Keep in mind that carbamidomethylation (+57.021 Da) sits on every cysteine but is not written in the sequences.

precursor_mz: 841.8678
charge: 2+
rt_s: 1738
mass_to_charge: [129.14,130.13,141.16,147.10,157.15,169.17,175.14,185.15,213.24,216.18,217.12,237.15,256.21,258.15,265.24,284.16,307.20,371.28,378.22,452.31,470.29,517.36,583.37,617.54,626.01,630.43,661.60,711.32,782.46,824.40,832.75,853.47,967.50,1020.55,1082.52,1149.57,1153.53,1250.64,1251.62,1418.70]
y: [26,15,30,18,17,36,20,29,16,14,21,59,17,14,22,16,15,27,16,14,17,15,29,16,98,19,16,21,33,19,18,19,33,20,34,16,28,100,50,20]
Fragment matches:
  175.14 y1
  711.32 y5
  782.46 y6
  853.47 y7
  967.50 y8
  1082.52 y9
  1153.53 y10
  1250.64 y11
  626.01 y11 2+
  661.60 y12 2+
  1418.70 y13
  265.24 b2
  157.15 y1-H2O
  583.37 b6-H2O
  237.15 a2
  832.75 p-H2O 2+
  1251.62 y11 iso1
Putative IDs:
1. TYPAPADNAAYEEDR, 0.99
Formula: C72H103N19O28; Calculated monoisotopic mass: 1681.7220 Da; Mass error: -0.6 ppm; Protein match: Uncharacterized protein (A0A913X6W1); Species: Exaiptasia diaphana; Neutral mass: 1681.721 Da

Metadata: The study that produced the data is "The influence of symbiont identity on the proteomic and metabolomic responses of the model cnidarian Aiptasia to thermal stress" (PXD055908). The sample material stems from Exaiptasia diaphana. The sample: material: host tissue fraction (symbionts removed). The enzyme used for digestion was trypsin. Recorded with HCD fragmentation (instrument: Orbitrap Fusion Lumos). The fragment scans are low resolution (about ±0.5 m/z).